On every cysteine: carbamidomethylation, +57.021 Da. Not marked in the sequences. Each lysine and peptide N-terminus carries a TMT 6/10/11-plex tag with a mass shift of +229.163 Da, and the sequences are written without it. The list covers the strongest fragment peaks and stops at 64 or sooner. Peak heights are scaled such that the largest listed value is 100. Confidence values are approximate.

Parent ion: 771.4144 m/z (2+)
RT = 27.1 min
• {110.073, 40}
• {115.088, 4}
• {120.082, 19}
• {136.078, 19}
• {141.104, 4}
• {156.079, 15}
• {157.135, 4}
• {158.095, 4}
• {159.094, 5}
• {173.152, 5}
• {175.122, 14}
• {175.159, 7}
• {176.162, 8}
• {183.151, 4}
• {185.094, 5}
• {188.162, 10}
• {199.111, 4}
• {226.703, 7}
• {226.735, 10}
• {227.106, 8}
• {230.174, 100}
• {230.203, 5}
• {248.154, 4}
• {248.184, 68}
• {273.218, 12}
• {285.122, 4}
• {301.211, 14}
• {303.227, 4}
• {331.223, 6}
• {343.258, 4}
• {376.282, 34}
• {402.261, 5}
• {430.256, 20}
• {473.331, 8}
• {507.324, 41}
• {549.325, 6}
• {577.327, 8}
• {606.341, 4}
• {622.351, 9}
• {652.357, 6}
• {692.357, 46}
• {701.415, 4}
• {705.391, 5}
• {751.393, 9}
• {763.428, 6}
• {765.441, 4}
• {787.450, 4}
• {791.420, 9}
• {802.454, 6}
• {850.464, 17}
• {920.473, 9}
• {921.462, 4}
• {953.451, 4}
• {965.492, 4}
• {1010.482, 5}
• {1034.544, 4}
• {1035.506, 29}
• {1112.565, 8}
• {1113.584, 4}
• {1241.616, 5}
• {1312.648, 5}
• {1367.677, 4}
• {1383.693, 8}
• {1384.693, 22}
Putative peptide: AEFDVEDMK (0.99)
Calculated mass: 1540.7849 Da
Mass error: +19.0 ppm
Bonds covered: 8 of 8
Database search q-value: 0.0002
Observed mass: 1540.814 Da
Annotation:
ion	m/z
imm. F	120.082
intact tag	230.174
a1	273.218
b1	301.211
y1	376.282
a2	402.261
b2	430.256
y2	507.324
a3	549.325
b3	577.327
y3	622.351
b4	692.357
y4	751.393
a5	763.428
b5	791.420
y5	850.464
b6	920.473
b6 M+1	921.462
y6	965.492
b7	1035.506
y7	1112.565
y7 M+1	1113.584
y8	1241.616

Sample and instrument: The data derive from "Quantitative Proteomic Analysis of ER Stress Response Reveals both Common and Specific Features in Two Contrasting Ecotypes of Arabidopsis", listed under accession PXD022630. Sample organism: Arabidopsis thaliana. Proteolysis: trypsin. Instrument: Q Exactive (fragmentation by HCD).